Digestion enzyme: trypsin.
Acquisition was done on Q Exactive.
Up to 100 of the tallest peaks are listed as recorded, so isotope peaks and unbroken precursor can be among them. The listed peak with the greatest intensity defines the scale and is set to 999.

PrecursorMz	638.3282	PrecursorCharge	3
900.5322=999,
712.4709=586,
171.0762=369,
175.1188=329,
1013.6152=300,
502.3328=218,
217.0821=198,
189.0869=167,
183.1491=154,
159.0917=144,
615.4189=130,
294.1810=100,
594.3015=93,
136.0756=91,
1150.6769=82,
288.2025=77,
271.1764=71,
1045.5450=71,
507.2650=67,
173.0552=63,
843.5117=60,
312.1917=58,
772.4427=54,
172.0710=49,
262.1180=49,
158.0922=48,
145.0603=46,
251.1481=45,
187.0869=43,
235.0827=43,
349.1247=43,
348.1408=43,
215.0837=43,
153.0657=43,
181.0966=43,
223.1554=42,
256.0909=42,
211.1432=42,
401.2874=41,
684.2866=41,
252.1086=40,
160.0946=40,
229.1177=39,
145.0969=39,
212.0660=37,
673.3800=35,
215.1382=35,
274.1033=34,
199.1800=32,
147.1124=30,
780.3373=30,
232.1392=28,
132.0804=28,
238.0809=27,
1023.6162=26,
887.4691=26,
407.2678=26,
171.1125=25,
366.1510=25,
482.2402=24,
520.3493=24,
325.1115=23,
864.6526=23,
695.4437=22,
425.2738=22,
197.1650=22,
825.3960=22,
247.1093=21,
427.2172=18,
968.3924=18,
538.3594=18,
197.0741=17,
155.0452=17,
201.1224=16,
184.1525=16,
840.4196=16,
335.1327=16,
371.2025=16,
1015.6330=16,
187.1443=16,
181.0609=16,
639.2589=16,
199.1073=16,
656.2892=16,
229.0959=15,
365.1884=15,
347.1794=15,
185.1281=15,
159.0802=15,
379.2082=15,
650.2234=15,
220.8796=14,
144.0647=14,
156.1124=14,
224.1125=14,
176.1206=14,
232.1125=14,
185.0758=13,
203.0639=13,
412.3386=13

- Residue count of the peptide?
  It has 17 residues.

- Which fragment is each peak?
  145.06 int DG-CO | 158.09 y1-NH3 | 171.11 int IG | 172.07 int GN | 173.06 int DG | 175.12 y1 | 176.12 y1 isotope | 183.15 int PL-CO | 184.15 int PL-CO isotope | 187.14 int LT-CO | 189.09 a2 | 211.14 int PL | 215.14 int LT | 217.08 b2 | 223.16 int HI-CO | 224.11 int NH-CO | 251.15 int HI | 252.11 int NH | 256.09 b3-H2O | 262.12 int NF | 271.18 y2-NH3 | 274.10 b3 | 288.20 y2 | 294.18 int PLT-H2O | 312.19 int PLT | 366.15 int NNH | 401.29 y3 | 425.27 int PLTI | 502.33 y4 | 538.36 int PLTIL | 615.42 y5 | 695.44 y6-NH3 | 712.47 y6 | 843.51 y7 | 900.53 y8 | 1013.62 y9 | 1150.68 y10

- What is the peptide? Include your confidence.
  TDGNFNNHIGMPLTILR
Certainty: firm

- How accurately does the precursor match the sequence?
  The mass error is +0.1 ppm, as the calculated m/z is 638.3281.

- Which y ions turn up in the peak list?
  y1, y2, y3, y4, y5, y6, y7, y8, y9 and y10.